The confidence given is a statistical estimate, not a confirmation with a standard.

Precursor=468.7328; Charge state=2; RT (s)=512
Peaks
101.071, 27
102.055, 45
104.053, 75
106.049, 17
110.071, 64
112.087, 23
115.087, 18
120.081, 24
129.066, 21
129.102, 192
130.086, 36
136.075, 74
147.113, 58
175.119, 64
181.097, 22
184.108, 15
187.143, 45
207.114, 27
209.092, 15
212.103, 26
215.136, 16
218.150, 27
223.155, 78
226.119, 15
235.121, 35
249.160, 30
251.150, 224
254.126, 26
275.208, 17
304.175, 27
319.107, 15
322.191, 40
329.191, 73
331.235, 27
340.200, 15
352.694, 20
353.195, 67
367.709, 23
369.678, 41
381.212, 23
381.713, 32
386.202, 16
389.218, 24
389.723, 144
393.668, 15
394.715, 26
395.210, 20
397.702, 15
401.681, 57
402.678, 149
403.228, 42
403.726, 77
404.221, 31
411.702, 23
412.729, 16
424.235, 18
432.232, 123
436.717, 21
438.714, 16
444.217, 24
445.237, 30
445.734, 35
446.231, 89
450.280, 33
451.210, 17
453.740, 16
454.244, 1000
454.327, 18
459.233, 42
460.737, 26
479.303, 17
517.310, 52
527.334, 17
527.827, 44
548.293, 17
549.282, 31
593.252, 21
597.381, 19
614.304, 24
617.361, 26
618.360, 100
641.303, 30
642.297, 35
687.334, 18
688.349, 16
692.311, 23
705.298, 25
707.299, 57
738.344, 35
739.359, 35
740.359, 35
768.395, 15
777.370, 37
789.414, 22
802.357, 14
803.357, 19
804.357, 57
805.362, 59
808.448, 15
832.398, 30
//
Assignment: NGM[Oxidation]TASAIR (highly likely, 90%)
Theoretical neutral mass: 935.4495 Da | Matched intensity: 7% | Bonds covered: 3 of 8 | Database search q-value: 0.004 | Species: Akkermansia muciniphila | Measured neutral mass: 935.451 Da
Labelled peaks: 175.12 -> y1 +R; 517.31 -> y5; 618.36 -> y6 +T; 319.11 -> b3 +NGM[Oxidation]; 104.05 -> imm. M; 112.09 -> imm. R-NH3
Probable second peptide in the scan: MPNM[Oxidation]DGPR (2+, m/z 467.20): 329.19 -> y3; 444.22 -> y4; 705.30 -> y6; 802.36 -> y7

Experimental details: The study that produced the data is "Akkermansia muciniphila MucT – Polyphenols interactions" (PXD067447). This one is from Akkermansia muciniphila ATCC BAA-835. Experimental condition: strain: MucT (ATCC BAA-835); material: cells; medium: basal medium; treatment: vehicle control; time: 21 h. For digestion, trypsin was used. Fragmentation: HCD; instrument: Orbitrap Exploris 480.